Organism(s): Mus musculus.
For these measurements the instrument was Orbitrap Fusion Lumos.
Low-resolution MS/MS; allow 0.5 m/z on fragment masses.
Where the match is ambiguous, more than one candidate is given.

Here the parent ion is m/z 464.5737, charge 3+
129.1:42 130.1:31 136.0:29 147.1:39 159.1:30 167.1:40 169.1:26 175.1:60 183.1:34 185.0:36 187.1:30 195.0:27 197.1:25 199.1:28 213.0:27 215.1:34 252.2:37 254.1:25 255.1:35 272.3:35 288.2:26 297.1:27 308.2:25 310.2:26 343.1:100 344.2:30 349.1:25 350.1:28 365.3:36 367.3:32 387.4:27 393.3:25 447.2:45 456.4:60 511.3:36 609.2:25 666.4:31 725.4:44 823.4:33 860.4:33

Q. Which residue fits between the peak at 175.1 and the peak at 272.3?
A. The gap is 97.2, which matches proline (P), residue mass 97.1.

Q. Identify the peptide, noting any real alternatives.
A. {"RAS[Phospho]VDVDLLAPR": "99%"}

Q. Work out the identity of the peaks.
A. 175.1 (y1), 272.3 (y2), 456.4 (y4), 823.4 (b7), 511.3 (b5-98), 725.4 (b7-98), 129.1 (a1), 343.1 (y3 or y6^2), 609.2 (b5 or b11^2)

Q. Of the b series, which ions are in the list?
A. b7.

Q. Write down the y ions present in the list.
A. y1, y2 and y4.

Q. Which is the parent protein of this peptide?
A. Phospholipid phosphatase-related protein type 3 (Plppr3, Q7TPB0), residues 349 to 360.

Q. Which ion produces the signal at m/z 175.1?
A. The signal at m/z 175.1 corresponds to y1, namely the last residue (R), charge 1+.